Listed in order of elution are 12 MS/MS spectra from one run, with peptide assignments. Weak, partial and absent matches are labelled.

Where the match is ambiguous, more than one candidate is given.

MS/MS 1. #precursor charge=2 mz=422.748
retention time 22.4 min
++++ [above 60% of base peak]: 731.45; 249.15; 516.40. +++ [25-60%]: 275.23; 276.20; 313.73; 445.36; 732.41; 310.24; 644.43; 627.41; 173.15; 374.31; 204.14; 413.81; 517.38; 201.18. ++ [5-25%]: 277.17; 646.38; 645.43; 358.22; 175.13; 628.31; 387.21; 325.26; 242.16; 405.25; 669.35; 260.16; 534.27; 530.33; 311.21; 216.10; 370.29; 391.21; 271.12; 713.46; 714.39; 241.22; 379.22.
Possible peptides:
1. LSQAAVAGK | 0.99
Backbone bonds with an ion: 7 of 8; Residues whose order the peaks leave open: G8-K9
Assigned peaks: y2 +GK 204.14, y3 +A 275.23, y4 +V 374.31, y5 +A 445.36, y6 +A 516.40, y7 +Q 644.43, y8 +S 731.45, b2 +LS 201.18, y8-H2O 713.46, a2 173.15, parent-H2O++ 413.81, y6 13C 517.38, y8 13C 732.41

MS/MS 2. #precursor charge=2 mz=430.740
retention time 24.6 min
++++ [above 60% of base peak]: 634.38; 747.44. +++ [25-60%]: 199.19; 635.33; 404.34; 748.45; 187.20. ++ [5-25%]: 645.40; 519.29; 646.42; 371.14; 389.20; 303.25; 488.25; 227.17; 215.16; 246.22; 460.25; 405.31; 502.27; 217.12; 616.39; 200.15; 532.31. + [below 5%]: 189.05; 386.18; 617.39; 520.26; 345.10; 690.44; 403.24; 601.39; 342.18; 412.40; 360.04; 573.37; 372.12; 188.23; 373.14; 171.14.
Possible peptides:
1. IIDDTGVK | 0.95
Backbone bonds with an ion: 6 of 7; Residues whose order the peaks leave open: V7-K8
Assigned peaks: y2 +VK 246.22, y3 +G 303.25, y4 +T 404.34, y5 +D 519.29, y6 +D 634.38, y7 +I 747.44, b2 +II 227.17, b3 +D 342.18, y4-H2O 386.18, y5-NH3 502.27, y6-H2O 616.39, a2 199.19, y4 13C 405.31, y5 13C 520.26, y6 13C 635.33, y7 13C 748.45

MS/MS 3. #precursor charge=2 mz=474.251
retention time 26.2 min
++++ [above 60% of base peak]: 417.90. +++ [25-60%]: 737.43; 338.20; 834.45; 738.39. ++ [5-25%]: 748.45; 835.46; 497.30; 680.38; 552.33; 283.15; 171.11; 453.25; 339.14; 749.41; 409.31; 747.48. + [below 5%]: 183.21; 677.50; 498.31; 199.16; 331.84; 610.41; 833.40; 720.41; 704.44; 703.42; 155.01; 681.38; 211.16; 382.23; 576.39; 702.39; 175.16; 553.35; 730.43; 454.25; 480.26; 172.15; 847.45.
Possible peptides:
1. IPGQVDYR | 0.99
Backbone bonds with an ion: 7 of 7; Residues whose order the peaks leave open: none
Assigned peaks: y1 +R 175.16, y2 +Y 338.20, y3 +D 453.25, y4 +V 552.33, y5 +Q 680.38, y6 +G 737.43, y7 +P 834.45, y7++ 417.90, b2 +IP 211.16, b6 610.41, y6-NH3 720.41, a2 183.21, y3 13C 454.25, y4 13C 553.35, y5 13C 681.38, y6 13C 738.39, y7 13C 835.46

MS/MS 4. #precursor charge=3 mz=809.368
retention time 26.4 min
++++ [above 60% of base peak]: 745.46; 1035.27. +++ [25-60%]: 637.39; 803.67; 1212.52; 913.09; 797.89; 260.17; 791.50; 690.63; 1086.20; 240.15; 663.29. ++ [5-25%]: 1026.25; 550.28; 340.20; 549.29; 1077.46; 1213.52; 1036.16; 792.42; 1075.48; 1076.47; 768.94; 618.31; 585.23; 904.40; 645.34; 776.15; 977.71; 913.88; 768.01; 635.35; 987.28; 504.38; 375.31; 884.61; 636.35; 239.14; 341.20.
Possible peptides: no confident match

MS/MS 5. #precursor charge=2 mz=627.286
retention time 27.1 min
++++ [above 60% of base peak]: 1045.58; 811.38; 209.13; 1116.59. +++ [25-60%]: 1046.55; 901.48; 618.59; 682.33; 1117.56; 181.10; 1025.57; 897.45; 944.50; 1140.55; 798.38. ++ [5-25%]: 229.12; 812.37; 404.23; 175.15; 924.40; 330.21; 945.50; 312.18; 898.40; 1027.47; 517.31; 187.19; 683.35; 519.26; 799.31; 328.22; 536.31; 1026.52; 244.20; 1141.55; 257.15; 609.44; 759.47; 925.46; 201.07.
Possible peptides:
1. IDTIEYDNDR | 0.99
Backbone bonds with an ion: 8 of 9; Residues whose order the peaks leave open: N8-D9
Assigned peaks: y1 +R 175.15, y3 +ND 404.23, y4 +D 519.26, y5 +Y 682.33, y6 +E 811.38, y7 +I 924.40, y8 +T 1025.57, y9 +D 1140.55, b2 +ID 229.12, b3 +T 330.21, b3-H2O 312.18, a2 201.07, parent-H2O++ 618.59, y5 13C 683.35, y6 13C 812.37, y7 13C 925.46, y8 13C 1026.52, y9 13C 1141.55

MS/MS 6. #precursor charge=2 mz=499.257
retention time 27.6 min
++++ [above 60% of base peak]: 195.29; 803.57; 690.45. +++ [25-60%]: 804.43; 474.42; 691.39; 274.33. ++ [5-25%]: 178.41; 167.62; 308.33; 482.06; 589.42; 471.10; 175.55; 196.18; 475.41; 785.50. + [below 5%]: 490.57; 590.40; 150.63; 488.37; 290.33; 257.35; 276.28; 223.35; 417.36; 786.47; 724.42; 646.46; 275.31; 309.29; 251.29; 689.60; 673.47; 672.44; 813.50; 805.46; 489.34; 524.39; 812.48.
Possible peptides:
1. IHGTDEAVR | 0.75
Assigned peaks: y2 +VR 274.33, y4 +EA 474.42, y5 +D 589.42, y6 +T 690.45, b2 +IH 251.29, b3 +G 308.33, b5 +TD 524.39, b7 +EA 724.42, y2-NH3 257.35, y6-H2O 672.44, y6-NH3 673.47, b3-H2O 290.33, a2 223.35, parent-H2O++ 490.57, y4 13C 475.41, y5 13C 590.40, y6 13C 691.39

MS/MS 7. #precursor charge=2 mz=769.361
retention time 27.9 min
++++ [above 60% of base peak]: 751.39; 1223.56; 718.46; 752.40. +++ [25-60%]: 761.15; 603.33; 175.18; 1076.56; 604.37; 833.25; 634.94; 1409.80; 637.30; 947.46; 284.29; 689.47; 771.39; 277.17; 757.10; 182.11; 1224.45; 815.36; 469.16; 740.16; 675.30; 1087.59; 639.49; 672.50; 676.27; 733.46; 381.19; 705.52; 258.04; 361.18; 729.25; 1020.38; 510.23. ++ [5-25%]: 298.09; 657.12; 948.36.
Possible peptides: none found

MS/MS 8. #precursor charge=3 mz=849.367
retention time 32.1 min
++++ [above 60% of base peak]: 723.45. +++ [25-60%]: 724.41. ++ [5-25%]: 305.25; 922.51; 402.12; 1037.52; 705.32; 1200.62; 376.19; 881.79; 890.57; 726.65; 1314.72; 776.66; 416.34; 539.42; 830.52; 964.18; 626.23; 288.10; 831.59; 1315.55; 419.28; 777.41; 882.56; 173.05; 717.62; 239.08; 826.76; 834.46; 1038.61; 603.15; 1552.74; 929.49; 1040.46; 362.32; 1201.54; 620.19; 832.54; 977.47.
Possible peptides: no peptide assigned

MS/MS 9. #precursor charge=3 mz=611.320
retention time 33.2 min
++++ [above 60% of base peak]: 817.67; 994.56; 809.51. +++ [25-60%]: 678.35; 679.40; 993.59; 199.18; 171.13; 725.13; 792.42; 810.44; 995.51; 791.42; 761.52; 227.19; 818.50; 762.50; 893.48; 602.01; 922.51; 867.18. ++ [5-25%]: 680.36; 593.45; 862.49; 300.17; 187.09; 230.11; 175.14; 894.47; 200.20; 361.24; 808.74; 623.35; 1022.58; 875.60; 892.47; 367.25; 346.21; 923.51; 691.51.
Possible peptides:
1. VVGQMEEGLKGIDDITK | 0.85
Backbone bonds with an ion: 5 of 16; Residues whose order the peaks leave open: G3-Q4, M5-K10, G11-D14, I15-K17
Assigned peaks: y3 +ITK 361.24, y7 761.52, y13++ 725.13, y15++ +GQ 817.67, y16++ +V 867.18, b2 +VV 199.18, y2-H2O 230.11, b4-NH3 367.25, a2 171.13

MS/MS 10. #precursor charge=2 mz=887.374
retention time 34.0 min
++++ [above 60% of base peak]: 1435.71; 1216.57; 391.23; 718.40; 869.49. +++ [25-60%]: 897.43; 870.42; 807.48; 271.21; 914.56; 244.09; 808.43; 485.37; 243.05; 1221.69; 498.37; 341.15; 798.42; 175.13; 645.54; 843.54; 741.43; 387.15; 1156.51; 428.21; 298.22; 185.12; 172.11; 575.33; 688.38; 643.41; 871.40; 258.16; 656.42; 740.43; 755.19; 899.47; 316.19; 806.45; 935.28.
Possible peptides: unidentified

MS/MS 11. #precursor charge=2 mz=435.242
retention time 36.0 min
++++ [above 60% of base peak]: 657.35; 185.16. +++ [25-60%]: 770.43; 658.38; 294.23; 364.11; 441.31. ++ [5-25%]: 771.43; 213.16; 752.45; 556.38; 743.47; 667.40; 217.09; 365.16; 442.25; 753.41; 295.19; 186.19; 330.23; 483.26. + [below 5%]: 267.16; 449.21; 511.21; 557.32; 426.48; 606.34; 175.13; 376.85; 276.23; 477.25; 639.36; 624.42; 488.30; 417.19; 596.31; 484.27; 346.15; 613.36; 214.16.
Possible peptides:
1. VLTDFFK | 0.95
Backbone bonds with an ion: 5 of 6; Residues whose order the peaks leave open: F6-K7
Assigned peaks: y2 +FK 294.23, y3 +F 441.31, y4 +D 556.38, y5 +T 657.35, y6 +L 770.43, b2 +VL 213.16, y2-H2O 276.23, y5-H2O 639.36, y6-H2O 752.45, a2 185.16, y3 13C 442.25, y4 13C 557.32, y5 13C 658.38, y6 13C 771.43

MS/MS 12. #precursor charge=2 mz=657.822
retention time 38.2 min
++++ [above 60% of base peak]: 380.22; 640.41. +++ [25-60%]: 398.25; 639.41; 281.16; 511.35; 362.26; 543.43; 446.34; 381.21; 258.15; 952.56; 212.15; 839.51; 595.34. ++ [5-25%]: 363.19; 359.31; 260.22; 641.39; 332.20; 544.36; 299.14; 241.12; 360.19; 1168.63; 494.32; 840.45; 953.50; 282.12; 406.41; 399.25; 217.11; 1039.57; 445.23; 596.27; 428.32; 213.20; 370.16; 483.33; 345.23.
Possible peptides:
1. FGFKDPFLSEQ | 0.80
Assigned peaks: y3 +SEQ 363.19, b5 595.34, b7 +PF 839.51, b8 +L 952.56, b9 +S 1039.57, b10 +E 1168.63, y2-H2O 258.15, y3-H2O 345.23, b5 13C 596.27, b7 13C 840.45, b8 13C 953.50

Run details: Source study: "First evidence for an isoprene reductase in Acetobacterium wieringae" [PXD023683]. An anaerobic enrichment culture dominated by Acetobacterium wieringae (with a minor Comamonas sp.) was grown on H2/bicarbonate with or without isoprene to find proteins involved in isoprene reduction to methylbutene. Label-free comparative metaproteomics of replicate cultures from both conditions was combined with metagenome-assembled genomes. Pooled cell aggregates bead-beaten, 30 kDa filter washed, FASP with DTT/iodoacetamide and trypsin; nanoLC C18 30 min gradient, Orbitrap Fusion Lumos positive ESI data-dependent acquisition, label-free. Sample conditions: organism: enrichment culture (Acetobacterium wieringae and Comamonas sp.); material: cells; medium: H2/bicarbonate minimal medium; treatment: isoprene; time: 10 days. Proteins were cut into peptides with trypsin. Data were collected with HCD fragmentation on Orbitrap Fusion Lumos. Fragment tolerance: 0.5 m/z.